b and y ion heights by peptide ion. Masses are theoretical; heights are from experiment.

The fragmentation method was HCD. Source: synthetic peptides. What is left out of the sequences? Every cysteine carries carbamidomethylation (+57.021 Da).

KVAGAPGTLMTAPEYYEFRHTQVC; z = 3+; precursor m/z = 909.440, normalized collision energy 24
179.048/22% y1
228.171/8% b2
278.117/15% y2
299.208/4% b3
406.175/6% y3
427.266/54% b5
514.284/4% b11 2+
795.472/7% b9
800.383/7% y6
814.862/31% y12 2+
900.904/21% y14 2+
947.452/8% y7
1027.560/4% b11
1042.020/9% b19 2+
1076.494/8% y8
1098.598/15% b12
1110.549/5% b20 2+
1150.527/100% y19 2+
1161.073/10% b21 2+
1214.557/10% y21 2+
1225.102/9% b22 2+
1239.557/5% y9
1250.075/39% y22 2+
1274.636/8% b23 2+
1299.609/5% y23 2+
1628.716/10% y12

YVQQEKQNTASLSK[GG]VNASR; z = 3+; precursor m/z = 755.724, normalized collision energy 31
175.119/10% y1
262.151/11% y2
263.139/25% b2
333.188/10% y3
391.198/15% b3
394.722/10% y6 2+
438.238/18% y7 2+
447.231/44% y4
494.780/12% y8 2+
519.256/8% b4
538.296/17% y9 2+
546.299/59% y5
560.275/12% b9 2+
573.815/6% y10 2+
639.310/7% b11 2+
648.299/13% b5
788.437/34% y6
809.437/13% y14 2+
873.958/12% y15 2+
875.469/100% y7
904.452/7% b7
937.988/13% y16 2+
988.553/25% y8
1002.017/26% y17 2+
1002.511/30% b17 2+
1018.495/6% b8
1075.585/65% y9
1146.623/22% y10
1190.580/6% b10
1247.670/6% y11
1361.713/5% y12

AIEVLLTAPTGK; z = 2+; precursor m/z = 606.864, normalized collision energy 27
147.113/2% y1
185.128/54% b2
204.134/5% y2
305.182/2% y3
314.171/72% b3
344.205/1% y7 2+
400.747/2% y8 2+
402.235/67% y4
413.239/65% b4
473.272/43% y5
514.803/3% y10 2+
526.324/33% b5
574.320/86% y6
639.408/10% b6
687.404/100% y7
740.455/4% b7
800.488/86% y8
811.492/1% b8
899.556/38% y9
1028.599/48% y10

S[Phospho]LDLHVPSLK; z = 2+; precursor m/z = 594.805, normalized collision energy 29
147.113/62% y1
260.197/17% y2
340.708/16% y6 2+
347.229/11% y3
396.117/11% b3
397.250/29% y7 2+
444.282/100% y4
454.764/28% y8 2+
511.306/8% y9 2+
543.350/37% y5
646.260/20% b5
680.409/46% y6
793.493/27% y7
842.381/33% b7
908.520/17% y8

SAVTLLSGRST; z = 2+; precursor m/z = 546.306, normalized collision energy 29
120.066/3% y1
159.076/33% b2
207.098/4% y2
258.145/30% b3
310.672/1% y6 2+
359.193/28% b4
363.199/3% y3
367.214/2% y7 2+
417.738/3% y8 2+
420.220/42% y4
467.272/3% y9 2+
472.277/15% b5
507.252/92% y5
585.361/4% b6
620.336/100% y6
672.393/1% b7
733.420/38% y7
834.468/58% y8
885.515/3% b9
933.536/8% y9

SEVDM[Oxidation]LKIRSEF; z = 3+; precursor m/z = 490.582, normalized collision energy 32
166.086/44% y1
217.082/54% b2
390.224/4% y6 2+
446.766/6% y7 2+
520.284/30% y8 2+
538.262/23% y4
544.792/7% b9 2+
577.797/66% y9 2+
627.332/100% y10 2+
651.346/61% y5
691.853/16% y11 2+
779.441/45% y6
892.525/24% y7

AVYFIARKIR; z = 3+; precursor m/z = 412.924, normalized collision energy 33
171.113/7% b2
175.119/10% y1
322.222/2% y5 2+
378.764/8% y6 2+
416.298/3% y3
452.298/27% y7 2+
533.830/100% y8 2+
583.364/10% y9 2+
756.520/1% y6